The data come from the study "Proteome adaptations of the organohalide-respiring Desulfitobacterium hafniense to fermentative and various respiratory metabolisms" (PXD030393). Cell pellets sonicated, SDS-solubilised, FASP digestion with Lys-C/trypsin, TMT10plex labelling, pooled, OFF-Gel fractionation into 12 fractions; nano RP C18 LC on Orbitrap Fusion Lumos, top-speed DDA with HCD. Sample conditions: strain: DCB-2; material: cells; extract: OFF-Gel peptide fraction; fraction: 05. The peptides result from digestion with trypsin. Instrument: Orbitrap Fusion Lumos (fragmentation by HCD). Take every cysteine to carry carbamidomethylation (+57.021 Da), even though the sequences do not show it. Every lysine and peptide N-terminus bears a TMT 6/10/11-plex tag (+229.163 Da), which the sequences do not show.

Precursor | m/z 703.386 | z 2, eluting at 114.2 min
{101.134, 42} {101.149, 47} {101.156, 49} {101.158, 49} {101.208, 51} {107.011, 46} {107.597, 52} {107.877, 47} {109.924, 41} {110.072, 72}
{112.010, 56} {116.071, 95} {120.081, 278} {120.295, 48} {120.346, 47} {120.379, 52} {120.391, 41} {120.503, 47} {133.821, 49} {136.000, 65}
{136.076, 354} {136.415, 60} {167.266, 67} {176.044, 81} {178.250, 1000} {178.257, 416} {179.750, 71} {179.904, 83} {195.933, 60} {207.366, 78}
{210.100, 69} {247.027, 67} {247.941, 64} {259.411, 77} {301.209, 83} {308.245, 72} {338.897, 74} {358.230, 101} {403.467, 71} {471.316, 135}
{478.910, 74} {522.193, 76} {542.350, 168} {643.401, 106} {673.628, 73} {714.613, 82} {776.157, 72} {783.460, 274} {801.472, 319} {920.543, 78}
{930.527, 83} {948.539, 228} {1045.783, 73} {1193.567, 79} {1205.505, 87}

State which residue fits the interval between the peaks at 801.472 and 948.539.
Gap: 147.067 | Match: phenylalanine (F) | Residue mass: 147.068

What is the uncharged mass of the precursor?
Result 1404.757 Da; calc: (m/z − 1.00728) × 2.

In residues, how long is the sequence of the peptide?
11 residues.

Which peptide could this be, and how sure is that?
AGIATGTFYLY [0.99]

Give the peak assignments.
mz,ion
120.081,imm F
136.076,imm Y
301.209,b1
358.230,b2
471.316,b3
542.350,b4
643.401,b5
783.460,b7-18
801.472,b7
920.543,a8
930.527,b8-18
948.539,b8

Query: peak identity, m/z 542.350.
That peak, m/z 542.350, is b4: the first 4 residues (AGIA), charge 1+.

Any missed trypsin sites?
No site was missed.